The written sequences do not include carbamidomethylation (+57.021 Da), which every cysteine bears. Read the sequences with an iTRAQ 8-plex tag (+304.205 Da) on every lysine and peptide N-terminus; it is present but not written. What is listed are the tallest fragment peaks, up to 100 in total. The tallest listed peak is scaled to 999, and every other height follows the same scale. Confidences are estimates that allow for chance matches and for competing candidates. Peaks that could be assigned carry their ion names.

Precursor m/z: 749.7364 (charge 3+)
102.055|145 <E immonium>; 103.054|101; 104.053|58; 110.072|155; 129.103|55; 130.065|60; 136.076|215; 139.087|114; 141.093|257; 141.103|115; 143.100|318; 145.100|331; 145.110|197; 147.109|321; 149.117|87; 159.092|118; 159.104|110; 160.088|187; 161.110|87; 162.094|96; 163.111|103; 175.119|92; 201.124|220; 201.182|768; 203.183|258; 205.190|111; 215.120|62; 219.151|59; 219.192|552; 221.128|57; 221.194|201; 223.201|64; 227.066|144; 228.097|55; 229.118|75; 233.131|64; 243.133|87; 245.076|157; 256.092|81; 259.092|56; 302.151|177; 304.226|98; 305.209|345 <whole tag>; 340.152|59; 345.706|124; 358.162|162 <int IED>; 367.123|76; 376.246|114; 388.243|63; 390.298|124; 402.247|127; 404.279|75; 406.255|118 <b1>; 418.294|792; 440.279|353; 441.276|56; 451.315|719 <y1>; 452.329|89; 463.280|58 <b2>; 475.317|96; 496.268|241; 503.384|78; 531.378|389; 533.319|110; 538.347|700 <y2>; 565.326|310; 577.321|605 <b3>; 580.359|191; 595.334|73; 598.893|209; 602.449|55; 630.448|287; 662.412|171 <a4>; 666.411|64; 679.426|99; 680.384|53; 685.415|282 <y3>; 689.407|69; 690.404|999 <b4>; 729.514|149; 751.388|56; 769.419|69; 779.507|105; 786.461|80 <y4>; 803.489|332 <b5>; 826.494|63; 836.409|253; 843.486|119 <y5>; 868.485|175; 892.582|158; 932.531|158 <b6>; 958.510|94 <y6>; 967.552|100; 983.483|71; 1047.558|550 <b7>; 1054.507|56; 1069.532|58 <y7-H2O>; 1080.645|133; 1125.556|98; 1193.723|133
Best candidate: TGNLIEDIEDGTFSK
Probability correct: 0.99
Modified residues: only the fixed ones; Calculated monoisotopic mass: 2246.1892 Da; Share of listed intensity explained: 31%; Cleavages seen: 13 of 14; From protein: Mimecan (OGN, P20774); Location: 151-165; Specificity: one end was not made by the enzyme

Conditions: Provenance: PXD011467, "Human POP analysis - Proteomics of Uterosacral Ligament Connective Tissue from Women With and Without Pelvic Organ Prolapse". Taxonomy: Homo sapiens. Sample details: material: uterosacral ligament connective tissue. Proteins were digested with trypsin. Instrument: Q Exactive.